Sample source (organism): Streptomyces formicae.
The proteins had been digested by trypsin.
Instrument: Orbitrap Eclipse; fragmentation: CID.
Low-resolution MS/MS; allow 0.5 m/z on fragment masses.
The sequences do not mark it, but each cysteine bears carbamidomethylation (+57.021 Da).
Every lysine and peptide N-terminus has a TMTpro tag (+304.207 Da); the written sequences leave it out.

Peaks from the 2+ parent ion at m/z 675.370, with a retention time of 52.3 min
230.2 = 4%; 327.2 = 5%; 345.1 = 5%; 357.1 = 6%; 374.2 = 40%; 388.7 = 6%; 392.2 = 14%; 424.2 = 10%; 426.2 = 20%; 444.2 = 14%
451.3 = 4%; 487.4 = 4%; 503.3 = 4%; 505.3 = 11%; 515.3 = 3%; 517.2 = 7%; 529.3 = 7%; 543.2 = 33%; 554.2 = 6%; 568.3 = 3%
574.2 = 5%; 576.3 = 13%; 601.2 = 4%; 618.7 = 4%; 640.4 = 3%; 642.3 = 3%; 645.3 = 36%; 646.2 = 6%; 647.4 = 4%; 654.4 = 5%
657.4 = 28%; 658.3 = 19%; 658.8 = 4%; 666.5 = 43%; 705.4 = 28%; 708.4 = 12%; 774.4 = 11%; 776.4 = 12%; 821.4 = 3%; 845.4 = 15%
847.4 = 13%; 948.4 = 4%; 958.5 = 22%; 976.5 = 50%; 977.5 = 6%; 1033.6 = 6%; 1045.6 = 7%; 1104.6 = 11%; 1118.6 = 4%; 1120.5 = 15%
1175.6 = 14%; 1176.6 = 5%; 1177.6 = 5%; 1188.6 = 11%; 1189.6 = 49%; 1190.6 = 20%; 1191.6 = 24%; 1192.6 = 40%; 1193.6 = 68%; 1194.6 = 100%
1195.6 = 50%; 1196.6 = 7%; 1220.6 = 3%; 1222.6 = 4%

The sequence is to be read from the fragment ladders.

Neutral precursor mass: 1348.725 Da, from m/z 675.370 at charge 2+.

y series, read from the C-terminus, starting from water plus a proton (19.018):
y(n) 374.2: +355.2 = a stretch of undetermined residues
y(n) 503.3: +129.1 = E
y(n) 574.2: +70.9 = A
y(n) 645.3: +71.1 = A
y(n) 774.4: +129.1 = E
y(n) 845.4: +71.0 = A
y(n) 958.5: +113.1 = L/I
The gap from the last y ion to the whole peptide (MH+) is 391.2, which corresponds to S with the terminal +304.21

b series | from N-terminus | start H+ (1.007):
b1 392.2: +391.2 = S with the terminal +304.21
b2 505.3: +113.1 = L/I
b3 576.3: +71.0 = A
b4 705.4: +129.1 = E
b5 776.4: +71.0 = A
b6 847.4: +71.0 = A
b7 976.5: +129.1 = E
b8 1033.6: +57.1 = G
b9 1104.6: +71.0 = A
b10 1175.6: +71.0 = A
Remainder from the last b ion to MH+ minus water: 156.1 = R

The matched sequence, SLAEAAEGAAR, has a theoretical mass of 1348.727 Da. Note that the steps do not separate L from I.

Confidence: firm, 99%
Annotated peaks:
mz,ion
374.2,y_4
503.3,y_5
574.2,y_6
645.3,y_7
774.4,y_8
845.4,y_9
958.5,y_10
392.2,b_1
505.3,b_2
576.3,b_3
705.4,b_4
776.4,b_5
847.4,b_6
976.5,b_7
1033.6,b_8
1104.6,b_9
1175.6,b_10
357.1,y_4-NH3
487.4,b_2-H2O
666.5,precursor-H2O(2+)
646.2,y_7 M+1
977.5,b_7 M+1
1176.6,b_10 M+1